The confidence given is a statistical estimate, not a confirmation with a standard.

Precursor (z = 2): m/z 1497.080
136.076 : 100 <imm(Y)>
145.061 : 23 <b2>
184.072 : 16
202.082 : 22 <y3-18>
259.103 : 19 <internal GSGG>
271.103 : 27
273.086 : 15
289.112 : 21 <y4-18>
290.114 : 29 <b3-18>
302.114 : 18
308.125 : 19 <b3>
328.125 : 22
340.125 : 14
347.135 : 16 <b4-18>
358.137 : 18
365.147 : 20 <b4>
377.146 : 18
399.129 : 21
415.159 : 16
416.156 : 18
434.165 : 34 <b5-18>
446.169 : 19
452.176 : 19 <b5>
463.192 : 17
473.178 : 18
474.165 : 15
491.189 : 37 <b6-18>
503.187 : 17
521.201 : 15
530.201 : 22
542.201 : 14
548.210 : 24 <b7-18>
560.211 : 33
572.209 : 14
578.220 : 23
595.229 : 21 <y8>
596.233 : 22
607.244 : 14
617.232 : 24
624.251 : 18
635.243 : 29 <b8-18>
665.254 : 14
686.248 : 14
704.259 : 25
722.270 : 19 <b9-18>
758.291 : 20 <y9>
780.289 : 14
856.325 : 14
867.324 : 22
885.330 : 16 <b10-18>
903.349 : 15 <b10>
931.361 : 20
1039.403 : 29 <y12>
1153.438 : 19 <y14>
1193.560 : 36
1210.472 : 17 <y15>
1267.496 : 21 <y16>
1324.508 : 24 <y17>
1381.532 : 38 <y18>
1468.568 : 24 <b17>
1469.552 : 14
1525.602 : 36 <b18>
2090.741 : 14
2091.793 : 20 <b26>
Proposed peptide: GSYGSGGSSYGSGGGSYGSGGGGGGHGSYGSGSSSGG, high, 90%
Formula: C118H165N39O54
Monoisotopic mass: 2992.1364 Da
Intensity explained: 52%
Cleavages seen: 16 of 36
Protein match: Keratin, type II cytoskeletal 1 (KRT1, P04264)
Organism: Homo sapiens
Precursor neutral mass: 2992.145 Da
Residues the ladder does not order: G1-S2, G6-Y10, G11-Y17, G27-S28, G30-G37

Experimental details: Sample from Homo sapiens. Experimental condition: material: breast tumour tissue (FFPE) spiked with super-SILAC mix. How were the ions fragmented? By HCD.